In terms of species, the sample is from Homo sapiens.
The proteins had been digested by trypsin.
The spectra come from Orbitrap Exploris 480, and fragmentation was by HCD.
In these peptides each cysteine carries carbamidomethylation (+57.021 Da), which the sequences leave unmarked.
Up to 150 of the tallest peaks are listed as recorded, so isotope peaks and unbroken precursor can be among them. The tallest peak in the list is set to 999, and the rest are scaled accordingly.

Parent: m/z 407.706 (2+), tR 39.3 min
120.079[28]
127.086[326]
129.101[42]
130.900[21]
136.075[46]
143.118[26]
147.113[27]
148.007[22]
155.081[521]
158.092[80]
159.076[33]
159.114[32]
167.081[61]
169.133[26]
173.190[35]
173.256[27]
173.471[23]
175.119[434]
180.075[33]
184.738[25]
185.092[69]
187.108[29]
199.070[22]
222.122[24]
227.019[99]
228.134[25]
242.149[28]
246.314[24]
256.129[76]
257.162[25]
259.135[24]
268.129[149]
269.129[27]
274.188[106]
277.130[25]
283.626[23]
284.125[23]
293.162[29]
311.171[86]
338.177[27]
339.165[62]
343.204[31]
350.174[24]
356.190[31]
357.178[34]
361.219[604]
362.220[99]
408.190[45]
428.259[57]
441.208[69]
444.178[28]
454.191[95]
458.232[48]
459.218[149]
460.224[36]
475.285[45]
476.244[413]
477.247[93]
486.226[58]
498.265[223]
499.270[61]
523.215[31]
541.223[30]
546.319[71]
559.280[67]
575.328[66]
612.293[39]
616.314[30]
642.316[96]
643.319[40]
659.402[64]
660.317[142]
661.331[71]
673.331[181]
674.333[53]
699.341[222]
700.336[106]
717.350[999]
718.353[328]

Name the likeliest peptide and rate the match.
  [Acetyl]-QAPDSVR (strong)

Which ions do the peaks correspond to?
175.12 (y1), 274.19 (y2), 361.22 (y3), 476.24 (y4), 339.17 (b3), 454.19 (b4), 541.22 (b5), 158.09 (y1-NH3), 257.16 (y2-NH3), 343.20 (y3-H2O), 458.23 (y4-H2O), 459.22 (y4-NH3), 523.22 (b5-H2O), 311.17 (a3), 284.13 (int(APD)), 362.22 (y3 iso1), 460.22 (y4-NH3 iso1), 477.25 (y4 iso1)

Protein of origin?
Putative uncharacterized protein ARHGAP5-AS1 (ARHGAP5-AS1, Q96IT6), residues 2 to 8.

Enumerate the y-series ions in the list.
y1, y2, y3 and y4.

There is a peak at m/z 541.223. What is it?
m/z 541.223 is identified as b5, representing the first 5 residues (QAPDS), charge 1+.

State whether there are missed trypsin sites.
No site was missed.